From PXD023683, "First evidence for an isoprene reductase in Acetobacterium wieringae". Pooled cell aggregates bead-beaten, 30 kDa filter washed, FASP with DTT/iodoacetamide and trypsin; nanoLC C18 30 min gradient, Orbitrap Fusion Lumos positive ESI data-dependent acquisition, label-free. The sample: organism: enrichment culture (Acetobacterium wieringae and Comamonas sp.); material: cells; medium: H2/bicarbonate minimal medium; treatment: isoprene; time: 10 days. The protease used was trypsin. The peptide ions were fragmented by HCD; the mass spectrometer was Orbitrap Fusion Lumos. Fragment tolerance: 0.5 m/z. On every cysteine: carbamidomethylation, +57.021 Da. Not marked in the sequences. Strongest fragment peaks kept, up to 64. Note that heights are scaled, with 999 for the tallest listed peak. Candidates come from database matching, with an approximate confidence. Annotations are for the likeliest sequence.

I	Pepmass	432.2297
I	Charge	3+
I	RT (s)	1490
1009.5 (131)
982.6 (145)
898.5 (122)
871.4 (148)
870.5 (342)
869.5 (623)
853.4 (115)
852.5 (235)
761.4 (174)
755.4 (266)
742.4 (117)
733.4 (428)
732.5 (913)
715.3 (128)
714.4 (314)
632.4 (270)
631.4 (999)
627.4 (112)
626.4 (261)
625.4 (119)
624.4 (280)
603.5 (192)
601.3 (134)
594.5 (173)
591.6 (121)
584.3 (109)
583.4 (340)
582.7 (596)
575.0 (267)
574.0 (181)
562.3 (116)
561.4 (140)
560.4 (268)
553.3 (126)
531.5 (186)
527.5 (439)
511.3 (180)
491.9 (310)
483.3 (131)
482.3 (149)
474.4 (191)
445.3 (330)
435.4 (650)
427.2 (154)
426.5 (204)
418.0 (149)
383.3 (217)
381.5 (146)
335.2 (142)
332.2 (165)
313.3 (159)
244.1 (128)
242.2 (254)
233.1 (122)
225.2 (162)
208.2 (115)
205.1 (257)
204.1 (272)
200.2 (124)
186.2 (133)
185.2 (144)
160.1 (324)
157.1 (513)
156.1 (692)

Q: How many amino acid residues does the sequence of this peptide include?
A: Number of residues: 11.

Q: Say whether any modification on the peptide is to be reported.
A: None to report.

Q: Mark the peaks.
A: 156.1 (y1); 383.3 (y3); 511.3 (y4); 626.4 (y5); 755.4 (y6); 869.5 (y7); 435.4 (y7++); 982.6 (y8); 491.9 (y8++); 527.5 (y9++); 591.6 (y10++); 242.2 (b2); 335.2 (b6++); 225.2 (b2-NH3); 627.4 (y5 M+1); 870.5 (y7 M+1)

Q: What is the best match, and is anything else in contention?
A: LQAINEDKNIH
P(correct): 99%

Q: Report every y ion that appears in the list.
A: y1, y3, y4, y5, y6, y7, y8, y9 and y10.

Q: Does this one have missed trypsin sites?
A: 1 missed: after K8.

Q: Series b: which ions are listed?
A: b2 and b6.